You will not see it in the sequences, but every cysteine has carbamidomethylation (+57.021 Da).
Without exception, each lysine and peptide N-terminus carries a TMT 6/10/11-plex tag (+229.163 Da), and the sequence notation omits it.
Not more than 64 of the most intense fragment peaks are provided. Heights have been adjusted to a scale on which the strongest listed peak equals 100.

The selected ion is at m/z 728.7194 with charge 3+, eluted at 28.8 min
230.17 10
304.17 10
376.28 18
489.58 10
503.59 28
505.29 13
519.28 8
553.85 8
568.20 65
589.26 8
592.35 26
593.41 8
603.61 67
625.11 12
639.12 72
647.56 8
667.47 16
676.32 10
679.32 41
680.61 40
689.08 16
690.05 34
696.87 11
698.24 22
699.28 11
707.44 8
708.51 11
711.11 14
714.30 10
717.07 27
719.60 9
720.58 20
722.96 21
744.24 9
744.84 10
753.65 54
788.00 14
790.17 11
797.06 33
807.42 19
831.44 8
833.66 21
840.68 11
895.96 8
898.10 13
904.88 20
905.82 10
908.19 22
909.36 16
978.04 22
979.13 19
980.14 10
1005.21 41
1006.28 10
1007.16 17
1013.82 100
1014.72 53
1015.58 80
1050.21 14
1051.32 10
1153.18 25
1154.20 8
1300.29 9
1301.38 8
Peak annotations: 376.28 = y1 +K, 505.29 = y2 +E, 592.35 = y3 +S, 679.32 = y4 +S, 807.42 = y5 +Q, 908.19 = y6 +T, 1050.21 = y8 +AA, 833.66 = y11++ +KEE, 898.10 = y12++ +E, 519.28 = b2 +CE, 1005.21 = b4 +KE, 568.20 = b5++ +E, 603.61 = b6++ +A, 639.12 = b7++ +A, 689.08 = b8++ +T, 753.65 = b9++ +Q, 797.06 = b10++ +S, 840.68 = b11++ +S, 904.88 = b12++ +E, 790.17 = y5-NH3, 744.24 = b9-H2O++, 831.44 = b11-H2O++, 895.96 = b12-H2O++, 722.96 = precursor-H2O+++, 593.41 = y3 M+1, 909.36 = y6 M+1, 1006.28 = b4 M+1, 1051.32 = y8 M+1
Match: CEKEEAATQSSEK
Assignment confidence: 99%
Runners-up: n/a
PTMs: only the fixed ones | Chemical formula: C82[13C]12H157N20[15N]3O33S | Calculated mass: 2183.1348 Da | Precursor mass error: +0.7 ppm | Bonds covered: 11 of 12 | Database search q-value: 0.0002 | Neutral mass: 2183.136 Da

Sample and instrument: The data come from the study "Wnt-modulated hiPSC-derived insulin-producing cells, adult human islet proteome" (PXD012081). The specimen is from Homo sapiens. Conditions of this sample: run type: fraction series; material: hiPSC-derived pancreatic endocrine cells and adult pancreatic islets (mixed in TMT pool); extract: basic pH reversed-phase peptide fraction. Cleavage enzyme: trypsin. Spectra from Orbitrap Fusion, fragmentation method CID. Low-resolution MS/MS; allow 0.5 m/z on fragment masses.